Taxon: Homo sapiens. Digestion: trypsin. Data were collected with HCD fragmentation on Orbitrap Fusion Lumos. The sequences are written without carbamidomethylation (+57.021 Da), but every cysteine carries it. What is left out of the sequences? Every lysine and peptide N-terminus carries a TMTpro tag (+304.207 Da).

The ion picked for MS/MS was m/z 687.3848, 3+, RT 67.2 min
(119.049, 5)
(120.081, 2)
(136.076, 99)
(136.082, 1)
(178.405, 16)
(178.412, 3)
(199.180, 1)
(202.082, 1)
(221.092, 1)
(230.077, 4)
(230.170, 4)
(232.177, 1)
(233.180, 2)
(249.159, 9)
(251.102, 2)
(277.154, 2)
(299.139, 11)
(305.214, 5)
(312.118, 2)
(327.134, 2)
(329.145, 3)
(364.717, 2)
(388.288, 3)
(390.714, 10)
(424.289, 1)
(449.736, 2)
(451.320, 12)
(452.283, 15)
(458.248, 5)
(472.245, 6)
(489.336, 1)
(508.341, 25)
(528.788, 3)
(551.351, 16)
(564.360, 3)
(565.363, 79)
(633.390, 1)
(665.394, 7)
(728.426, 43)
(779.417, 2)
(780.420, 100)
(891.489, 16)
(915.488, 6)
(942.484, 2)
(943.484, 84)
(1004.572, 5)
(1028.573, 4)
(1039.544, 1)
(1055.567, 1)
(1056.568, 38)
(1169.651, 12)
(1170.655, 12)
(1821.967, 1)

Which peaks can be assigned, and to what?
* 451.320 = y1 +K
* 508.341 = y2 +G
* 565.363 = y3 +G
* 728.426 = y4 +Y
* 364.717 = y4(2+)
* 891.489 = y5 +Y
* 1004.572 = y6 +L
* 452.283 = b1 +F
* 551.351 = b2 +V
* 665.394 = b3 +N
* 780.420 = b4 +D
* 943.484 = b5 +Y
* 1056.568 = b6 +I
* 1169.651 = b7 +L
* 1039.544 = b6-NH3
* 424.289 = a1
* 915.488 = a5
* 1028.573 = a6
* 202.082 = ND-CO internal
* 221.092 = YG internal
* 230.077 = ND internal
* 249.159 = YI-CO internal
* 277.154 = YI internal
* 299.139 = YY-CO internal
* 327.134 = YY internal
* 329.145 = VND internal
* 120.081 = imm. F
* 136.076 = imm. Y
* 305.214 = tag ion
* 1170.655 = b7 M+1

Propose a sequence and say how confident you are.
FVNDYILYYGGK
Certainty: 99%

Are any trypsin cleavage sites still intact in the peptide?
No.

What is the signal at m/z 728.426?
That's y4 at m/z 728.426, in other words the last 4 residues (YGGK), charge 1+.

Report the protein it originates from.
Protein FRA10AC1 (FRA10AC1, Q70Z53), residues 80 to 91.